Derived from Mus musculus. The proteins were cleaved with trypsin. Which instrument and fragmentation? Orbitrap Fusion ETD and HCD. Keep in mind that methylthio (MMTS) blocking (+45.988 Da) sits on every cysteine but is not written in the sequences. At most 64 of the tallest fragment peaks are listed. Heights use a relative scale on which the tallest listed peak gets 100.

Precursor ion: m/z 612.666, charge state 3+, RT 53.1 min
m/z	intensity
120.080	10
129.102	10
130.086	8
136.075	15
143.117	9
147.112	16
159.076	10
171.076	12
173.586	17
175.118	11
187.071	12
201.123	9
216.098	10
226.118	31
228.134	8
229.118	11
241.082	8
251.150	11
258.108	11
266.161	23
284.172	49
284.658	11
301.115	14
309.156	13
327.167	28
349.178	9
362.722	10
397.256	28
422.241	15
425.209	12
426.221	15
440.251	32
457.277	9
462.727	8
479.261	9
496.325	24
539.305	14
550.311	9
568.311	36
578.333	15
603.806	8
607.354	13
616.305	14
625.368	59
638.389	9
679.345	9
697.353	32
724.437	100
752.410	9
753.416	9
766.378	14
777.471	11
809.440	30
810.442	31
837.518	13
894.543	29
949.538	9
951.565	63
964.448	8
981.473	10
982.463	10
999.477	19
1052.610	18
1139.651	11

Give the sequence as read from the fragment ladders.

Charge 3+ and m/z 612.666 put the neutral mass of the precursor at 1834.976 Da.

y series, C-terminal residue first, counted from water plus a proton (19.018):
y1 147.112: +128.094 = K
y2 284.172: +137.060 = H
y3 397.256: +113.084 = L/I
y4 496.325: +99.069 = V
y5 625.368: +129.043 = E
y6 724.437: +99.069 = V
y7 837.518: +113.081 = L/I
y8 894.543: +57.025 = G
y9 951.565: +57.022 = G
y10 1052.610: +101.045 = T
y11 1139.651: +87.041 = S
The gap from the last y ion to the whole peptide (MH+) is 696.33, which corresponds to residues left unassigned

b ladder, starting at 1.007 for a proton, read from the N-terminus:
b2 226.118: +225.111 = a gap that could be P + Q
b3 327.167: +101.049 = T
b4 440.251: +113.084 = L/I
b5 568.311: +128.060 = Q
b6 697.353: +129.042 = E
b ion 999.477: +302.124 = residues left unassigned

Sequence with mass gaps: [225.111]TLQESTGGLVEVLHK. Leu and Ile weigh the same, so both are written L.

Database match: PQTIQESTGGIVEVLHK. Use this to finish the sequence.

- PQ: calculated 225.111, observed 225.111
Total: 1834.979 Da calculated, 1834.976 Da from the precursor.

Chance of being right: 0.99
Matched peaks:
- y1-H2O, 129.102
- y1-NH3, 130.086
- y1, 147.112
- int(TG), 159.076
- int(VE-CO), 201.123
- int(TGG), 216.098
- b2, 226.118
- int(GGI), 228.134
- int(VE), 229.118
- int(LH), 251.150
- int(QE), 258.108
- y2-H2O, 266.161
- y2, 284.172
- b3-H2O, 309.156
- b3, 327.167
- y6^2, 362.722
- y3, 397.256
- b4-H2O, 422.241
- b4, 440.251
- int(EVLH), 479.261
- y4, 496.325
- b5, 568.311
- y5-H2O, 607.354
- y5, 625.368
- b6-H2O, 679.345
- b6, 697.353
- y6, 724.437
- b7-H2O, 766.378
- y7, 837.518
- y8, 894.543
- y9, 951.565
- b10-H2O, 981.473
- b10, 999.477
- y10, 1052.610
- y11, 1139.651